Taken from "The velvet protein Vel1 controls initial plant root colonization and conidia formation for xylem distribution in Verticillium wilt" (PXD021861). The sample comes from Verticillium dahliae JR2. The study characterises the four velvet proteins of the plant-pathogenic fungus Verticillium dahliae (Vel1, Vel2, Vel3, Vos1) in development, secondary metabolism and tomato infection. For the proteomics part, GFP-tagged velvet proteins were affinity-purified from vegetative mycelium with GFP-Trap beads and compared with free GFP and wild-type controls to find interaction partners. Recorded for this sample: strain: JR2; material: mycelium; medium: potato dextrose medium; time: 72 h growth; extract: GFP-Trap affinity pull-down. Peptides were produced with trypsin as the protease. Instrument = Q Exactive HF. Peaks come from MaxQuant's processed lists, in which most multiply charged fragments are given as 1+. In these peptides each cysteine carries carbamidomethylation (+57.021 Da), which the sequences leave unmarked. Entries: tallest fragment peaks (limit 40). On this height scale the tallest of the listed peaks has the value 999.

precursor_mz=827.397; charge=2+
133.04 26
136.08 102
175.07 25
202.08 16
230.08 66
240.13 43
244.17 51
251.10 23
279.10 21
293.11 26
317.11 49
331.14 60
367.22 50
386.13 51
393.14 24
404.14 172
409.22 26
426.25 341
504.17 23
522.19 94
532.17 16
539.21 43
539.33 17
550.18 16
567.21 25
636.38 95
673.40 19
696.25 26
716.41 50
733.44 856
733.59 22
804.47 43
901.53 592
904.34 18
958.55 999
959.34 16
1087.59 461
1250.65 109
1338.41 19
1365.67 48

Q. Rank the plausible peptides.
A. SSNDYEGPAPPLPGPR
How sure: 0.99
Other possibilities: none close

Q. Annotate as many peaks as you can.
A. {"958.55": "y10", "733.44": "y7", "901.53": "y9", "1087.59": "y11", "426.25": "y4", "404.14": "b4", "1250.65": "y12", "136.08": "Imm-Y", "636.38": "y6", "522.19": "NDYE internal", "230.08": "ND internal", "386.13": "b4-H2O", "716.41": "y7-NH3", "317.11": "SND internal", "1365.67": "y13", "804.47": "y8", "539.21": "a5", "293.11": "YE internal", "696.25": "b6", "409.22": "y4-NH3", "175.07": "b2", "567.21": "b5", "393.14": "NDY internal", "251.10": "DY-CO internal", "279.10": "DY internal", "904.34": "b9-NH3", "539.33": "y5", "202.08": "SN internal", "550.18": "b5-NH3"}

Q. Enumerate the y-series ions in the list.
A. y4, y5, y6, y7, y8, y9, y10, y11, y12 and y13.

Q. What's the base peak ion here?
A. What appears at m/z 958.55 is y10, namely the last 10 residues (GPAPPLPGPR), charge 1+.

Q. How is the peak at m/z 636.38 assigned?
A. m/z 636.38 is assigned as y6, that is, the last 6 residues (PLPGPR), charge 1+.